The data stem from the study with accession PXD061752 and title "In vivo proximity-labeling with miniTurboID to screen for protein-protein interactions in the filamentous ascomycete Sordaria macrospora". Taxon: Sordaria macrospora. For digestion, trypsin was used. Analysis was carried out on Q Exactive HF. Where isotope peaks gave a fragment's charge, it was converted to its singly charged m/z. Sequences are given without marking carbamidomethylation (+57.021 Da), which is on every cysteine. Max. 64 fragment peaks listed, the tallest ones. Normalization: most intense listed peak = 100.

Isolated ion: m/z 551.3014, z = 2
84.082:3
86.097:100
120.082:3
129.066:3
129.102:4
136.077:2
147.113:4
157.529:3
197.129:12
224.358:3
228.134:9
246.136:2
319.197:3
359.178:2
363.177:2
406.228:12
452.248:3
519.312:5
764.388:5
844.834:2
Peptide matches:
#1 [Gln->pyro-Glu]-QIINMISTAK [99%]
Mods: cyclisation to pyroglutamate on the N-terminus
Elemental formula: C48H84N12O15S
Error: -1.6 ppm
Matched intensity: 88%
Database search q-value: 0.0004
Organism: Sordaria macrospora
Fragment annotation:
mz,ion
147.113,y1
319.197,y3
406.228,y4
519.312,y5
764.388,y7
452.248,b4
129.102,y1-H2O
197.129,a2
228.134,internal IN
84.082,imm K-NH3
86.097,imm L/I